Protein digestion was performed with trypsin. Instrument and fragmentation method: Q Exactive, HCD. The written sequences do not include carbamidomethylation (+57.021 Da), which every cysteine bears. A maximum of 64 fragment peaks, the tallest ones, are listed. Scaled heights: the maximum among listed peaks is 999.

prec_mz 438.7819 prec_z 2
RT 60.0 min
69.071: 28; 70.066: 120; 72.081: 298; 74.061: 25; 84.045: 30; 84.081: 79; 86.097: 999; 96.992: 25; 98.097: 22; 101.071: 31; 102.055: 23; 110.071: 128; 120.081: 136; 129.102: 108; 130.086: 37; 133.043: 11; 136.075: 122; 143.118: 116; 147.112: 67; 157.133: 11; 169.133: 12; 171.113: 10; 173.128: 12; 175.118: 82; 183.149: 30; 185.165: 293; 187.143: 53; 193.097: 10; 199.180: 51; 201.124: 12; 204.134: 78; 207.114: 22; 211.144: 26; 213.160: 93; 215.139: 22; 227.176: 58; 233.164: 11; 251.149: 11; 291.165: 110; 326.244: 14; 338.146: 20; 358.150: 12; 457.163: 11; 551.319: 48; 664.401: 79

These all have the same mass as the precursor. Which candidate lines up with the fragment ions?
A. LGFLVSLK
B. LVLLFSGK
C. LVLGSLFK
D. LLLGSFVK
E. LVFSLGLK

Answer: B, LVLLFSGK. Series b and y, matched ions: 2 for A, 7 for B, 5 for C, 2 for D and 3 for E.

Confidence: very high
Explained peaks: {"immonium L/I": 86.10, "immonium V": 72.08, "a2": 185.17, "immonium F": 120.08, "y3": 291.17, "y1-H2O": 129.10, "b2": 213.16, "y6": 664.40, "immonium K-NH3": 84.08, "y2": 204.13, "y1": 147.11, "internal LL": 227.18, "internal LL-CO": 199.18, "y5": 551.32, "y1-NH3": 130.09, "b3": 326.24}